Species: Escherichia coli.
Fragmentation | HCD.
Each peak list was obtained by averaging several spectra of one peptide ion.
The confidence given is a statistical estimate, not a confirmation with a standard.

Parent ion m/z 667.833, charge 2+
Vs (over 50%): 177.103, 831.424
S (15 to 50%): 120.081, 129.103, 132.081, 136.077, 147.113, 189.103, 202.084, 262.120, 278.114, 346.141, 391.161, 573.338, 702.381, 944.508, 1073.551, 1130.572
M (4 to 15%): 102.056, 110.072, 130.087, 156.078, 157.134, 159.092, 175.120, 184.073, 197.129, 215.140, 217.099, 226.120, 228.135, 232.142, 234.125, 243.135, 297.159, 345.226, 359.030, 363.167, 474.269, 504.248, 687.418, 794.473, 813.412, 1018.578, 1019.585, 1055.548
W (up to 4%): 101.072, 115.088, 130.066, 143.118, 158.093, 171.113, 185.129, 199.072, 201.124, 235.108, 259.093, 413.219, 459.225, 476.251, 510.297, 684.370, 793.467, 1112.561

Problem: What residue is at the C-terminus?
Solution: Arginine, i.e. R.

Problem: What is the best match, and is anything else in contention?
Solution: (+57.02)-FGEIEEVELGR
Match probability: 99%

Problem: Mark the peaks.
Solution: y1 at 175.120, y2 at 232.142, y3 at 345.226, y4 at 474.269, y5 at 573.338, y6 at 702.381, y7 at 831.424, y8 at 944.508, y9 at 1073.551, y10 at 1130.572, b2 at 262.120, b3 at 391.161, b4 at 504.248, y1-17 at 158.093, y6-18 at 684.370, y7-18 at 813.412, y9-18 at 1055.548, y10-18 at 1112.561, a1 at 177.103, a2 at 234.125, a3 at 363.167, a4 at 476.251, internal-LG-28 at 143.118, internal-LG at 171.113, internal-EI-28 at 215.140, internal-EI at 243.135, internal-EE at 259.093, imm. E at 102.056, imm. F at 120.081